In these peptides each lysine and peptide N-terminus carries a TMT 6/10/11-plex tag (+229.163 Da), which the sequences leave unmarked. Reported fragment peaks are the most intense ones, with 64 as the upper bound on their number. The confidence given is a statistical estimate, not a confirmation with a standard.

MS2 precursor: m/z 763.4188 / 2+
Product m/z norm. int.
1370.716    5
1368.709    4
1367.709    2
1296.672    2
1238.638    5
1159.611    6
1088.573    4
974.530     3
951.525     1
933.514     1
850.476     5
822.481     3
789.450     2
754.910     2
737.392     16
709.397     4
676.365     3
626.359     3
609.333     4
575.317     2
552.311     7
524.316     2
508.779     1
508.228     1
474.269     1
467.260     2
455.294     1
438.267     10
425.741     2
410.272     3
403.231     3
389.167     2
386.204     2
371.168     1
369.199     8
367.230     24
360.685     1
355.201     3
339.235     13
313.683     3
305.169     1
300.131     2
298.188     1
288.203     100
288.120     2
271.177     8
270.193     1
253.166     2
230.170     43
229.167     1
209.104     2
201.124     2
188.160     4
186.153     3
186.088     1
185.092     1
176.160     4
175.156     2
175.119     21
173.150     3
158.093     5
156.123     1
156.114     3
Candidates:
1) HANGQITTADLR [0.99]
Modifications: only the fixed ones
Precursor error: +1.2 ppm
Bonds covered: 11 of 11
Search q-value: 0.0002
Source protein: Succinate dehydrogenase [ubiquinone] flavoprotein subunit, mitochondrial (SdhA, Q94523)
Location: 499-510
Protein's organism: Drosophila melanogaster
Ion assignments: y2 (288.203), whole tag (230.170), b1 (367.230), y1 (175.119), b5 (737.392), a1 (339.235), b2 (438.267), y2-NH3 (271.177), b3 (552.311), y11 (1159.611), b10 (1238.638), b6 (850.476), y1-NH3 (158.093), b4 (609.333), a5 (709.397), y10 (1088.573), y3 (403.231), y9 (974.530), a2 (410.272), a6 (822.481), y6 (676.365), y3-NH3 (386.204), internal TAD (288.120), internal NGQ (300.131), b6++ (425.741), b7-H2O++ (467.260), y7 (789.450), p-NH3++ (754.910), y5 (575.317), internal TTAD (389.167), a3 (524.316), b7 (951.525), b7-H2O (933.514), internal ANGQ (371.168), internal AN (186.088), y4 (474.269), y2-H2O (270.193)

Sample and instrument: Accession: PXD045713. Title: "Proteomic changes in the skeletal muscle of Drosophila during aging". The sample was sourced from Drosophila melanogaster. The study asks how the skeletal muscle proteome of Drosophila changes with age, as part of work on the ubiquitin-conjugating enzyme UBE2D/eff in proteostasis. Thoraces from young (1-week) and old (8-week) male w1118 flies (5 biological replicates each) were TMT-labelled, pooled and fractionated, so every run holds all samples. The sample: run type: fraction series; strain: w1118; material: thorax (skeletal muscle), male; mixed conditions: age 1 week and 8 weeks; fraction: 8. Digestion enzyme: trypsin. Instrument: Orbitrap Fusion, HCD.